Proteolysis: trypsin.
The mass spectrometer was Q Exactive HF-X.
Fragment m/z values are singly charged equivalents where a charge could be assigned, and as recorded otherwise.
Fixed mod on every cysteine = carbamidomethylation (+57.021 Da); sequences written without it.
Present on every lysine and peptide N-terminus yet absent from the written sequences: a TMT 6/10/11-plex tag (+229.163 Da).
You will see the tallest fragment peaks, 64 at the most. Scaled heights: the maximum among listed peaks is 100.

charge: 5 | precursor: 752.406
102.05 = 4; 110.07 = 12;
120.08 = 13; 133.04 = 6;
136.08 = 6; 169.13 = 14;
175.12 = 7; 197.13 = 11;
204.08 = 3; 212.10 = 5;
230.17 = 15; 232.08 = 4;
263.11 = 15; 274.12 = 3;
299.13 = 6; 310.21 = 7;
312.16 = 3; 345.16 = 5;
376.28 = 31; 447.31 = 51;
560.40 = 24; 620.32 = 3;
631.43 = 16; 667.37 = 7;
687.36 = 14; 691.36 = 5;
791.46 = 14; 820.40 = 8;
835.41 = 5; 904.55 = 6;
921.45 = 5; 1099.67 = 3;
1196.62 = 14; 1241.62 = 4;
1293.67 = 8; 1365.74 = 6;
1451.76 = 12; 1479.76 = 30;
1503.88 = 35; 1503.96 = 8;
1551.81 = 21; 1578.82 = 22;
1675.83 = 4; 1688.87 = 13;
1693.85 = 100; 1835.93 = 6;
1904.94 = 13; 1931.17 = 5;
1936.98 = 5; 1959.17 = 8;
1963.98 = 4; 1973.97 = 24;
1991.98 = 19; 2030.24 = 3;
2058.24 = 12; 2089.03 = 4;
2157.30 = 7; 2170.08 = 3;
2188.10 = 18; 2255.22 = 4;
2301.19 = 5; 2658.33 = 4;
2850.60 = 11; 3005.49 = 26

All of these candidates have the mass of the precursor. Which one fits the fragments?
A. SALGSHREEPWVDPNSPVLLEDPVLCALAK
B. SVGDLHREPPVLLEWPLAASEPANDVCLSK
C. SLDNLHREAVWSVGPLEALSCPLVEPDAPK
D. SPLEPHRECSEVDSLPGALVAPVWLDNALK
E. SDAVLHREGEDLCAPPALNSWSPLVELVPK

The answer is SALGSHREEPWVDPNSPVLLEDPVLCALAK, option A. Looking at matched b and y ions, we get 17 for A, 1 for B, 1 for C, 3 for D and 3 for E.

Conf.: 0.99
Annotation: y(1) +K (376.28), y(2) +A (447.31), y(3) +L (560.40), y(4) +A (631.43), y(5) +C (791.46), y(6) +L (904.55), b(9) (1196.62), b(10) +P (1293.67), b(11) +W (1479.76), b(12) +V (1578.82), b(13) +D (1693.85), b(15) +PN (1904.94), b(16) +S (1991.98), b(17) +P (2089.03), b(18) +V (2188.10), b(19) +L (2301.19), b(22) +LED (2658.33), b(13)-H2O (1675.83), b(16)-H2O (1973.97), b(18)-H2O (2170.08), a(11) (1451.76), a(16) (1963.98), internal PV-CO (169.13), internal PV (197.13), internal CA-CO (204.08), internal PN (212.10), internal CA (232.08), internal LC (274.12), internal PNS (299.13), internal PVL (310.21), internal VDP (312.16), internal LCA (345.16), internal PVLLED (667.37), imm E (102.05), imm H (110.07), imm C(cam) (133.04), intact tag (230.17)